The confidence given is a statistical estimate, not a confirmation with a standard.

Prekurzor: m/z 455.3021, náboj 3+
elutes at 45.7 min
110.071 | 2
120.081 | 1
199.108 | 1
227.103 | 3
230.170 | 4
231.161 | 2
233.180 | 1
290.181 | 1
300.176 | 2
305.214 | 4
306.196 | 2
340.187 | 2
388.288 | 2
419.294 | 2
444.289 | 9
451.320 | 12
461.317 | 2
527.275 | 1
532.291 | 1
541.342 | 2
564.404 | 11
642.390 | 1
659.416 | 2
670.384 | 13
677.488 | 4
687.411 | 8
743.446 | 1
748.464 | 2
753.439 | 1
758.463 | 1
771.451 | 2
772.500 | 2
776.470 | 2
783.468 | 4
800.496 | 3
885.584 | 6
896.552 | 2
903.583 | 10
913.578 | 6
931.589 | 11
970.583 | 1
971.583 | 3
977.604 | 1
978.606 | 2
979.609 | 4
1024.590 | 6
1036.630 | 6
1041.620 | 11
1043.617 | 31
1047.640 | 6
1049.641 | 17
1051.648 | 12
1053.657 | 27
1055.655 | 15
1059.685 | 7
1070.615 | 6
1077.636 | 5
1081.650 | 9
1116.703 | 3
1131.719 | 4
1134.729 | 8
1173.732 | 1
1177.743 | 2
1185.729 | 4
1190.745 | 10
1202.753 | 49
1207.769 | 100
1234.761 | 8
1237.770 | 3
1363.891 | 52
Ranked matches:
  K(tmtpro)PGNVLK(tmtpro): very low
  (tmtpro)-KPGNVLK(tmtpro): very low
The site of the modification is ambiguous.
What each peak is for the first candidate:
| m/z | ion |
|---|---|
| 1363.891 | parent+ |
| 451.320 | y1+ |
| 931.589 | y6+ |
| 564.404 | y2+ |
| 913.578 | b6+ |
| 885.584 | a6+ |
| 783.468 | b5-NH3+ |
| 305.214 | cleaved tag |
| 800.496 | b5+ |
| 896.552 | b6-NH3+ |
| 772.500 | a5+ |

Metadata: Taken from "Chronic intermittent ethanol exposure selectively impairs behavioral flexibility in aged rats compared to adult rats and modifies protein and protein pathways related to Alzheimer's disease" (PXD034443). The sample originates from Rattus norvegicus. The sample: material: hippocampus; time: young adult (8 weeks old at start); tmt mix: ethanol gavage and water gavage rats; fraction: 9. Peptides were produced with trypsin as the protease. Run on Q Exactive HF.